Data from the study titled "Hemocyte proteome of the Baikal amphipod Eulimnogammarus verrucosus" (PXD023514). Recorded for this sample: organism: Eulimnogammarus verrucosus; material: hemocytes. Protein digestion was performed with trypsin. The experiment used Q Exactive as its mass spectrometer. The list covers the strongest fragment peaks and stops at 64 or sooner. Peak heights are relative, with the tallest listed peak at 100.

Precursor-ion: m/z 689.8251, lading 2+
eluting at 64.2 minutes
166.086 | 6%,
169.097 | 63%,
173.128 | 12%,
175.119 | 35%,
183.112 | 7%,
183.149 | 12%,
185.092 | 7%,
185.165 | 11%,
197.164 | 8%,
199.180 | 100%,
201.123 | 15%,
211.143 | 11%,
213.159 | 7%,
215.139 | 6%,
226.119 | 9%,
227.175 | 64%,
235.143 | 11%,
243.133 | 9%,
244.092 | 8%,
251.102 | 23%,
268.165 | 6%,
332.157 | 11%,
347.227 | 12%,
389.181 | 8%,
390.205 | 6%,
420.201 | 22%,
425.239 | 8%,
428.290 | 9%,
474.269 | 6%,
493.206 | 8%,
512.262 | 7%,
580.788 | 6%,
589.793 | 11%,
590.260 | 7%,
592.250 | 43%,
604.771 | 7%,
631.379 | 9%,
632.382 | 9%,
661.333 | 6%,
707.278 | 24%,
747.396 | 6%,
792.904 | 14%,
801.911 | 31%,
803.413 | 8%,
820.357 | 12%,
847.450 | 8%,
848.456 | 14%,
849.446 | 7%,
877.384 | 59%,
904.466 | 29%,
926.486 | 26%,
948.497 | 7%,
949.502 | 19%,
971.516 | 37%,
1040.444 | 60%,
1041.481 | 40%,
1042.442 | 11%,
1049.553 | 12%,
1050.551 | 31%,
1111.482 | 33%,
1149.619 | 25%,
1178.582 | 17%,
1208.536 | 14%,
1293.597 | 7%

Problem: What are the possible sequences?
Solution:
* GIPAYGLDGDNMR (99%)

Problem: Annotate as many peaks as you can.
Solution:
y1 175.119
y3 420.201
y5 592.250
y6 707.278
y7 820.357
y8 877.384
y9 1040.444
y10 1111.482
y11 1208.536
y11 2+ 604.771
b3 268.165
internal PAY 332.157
internal PAYG 389.181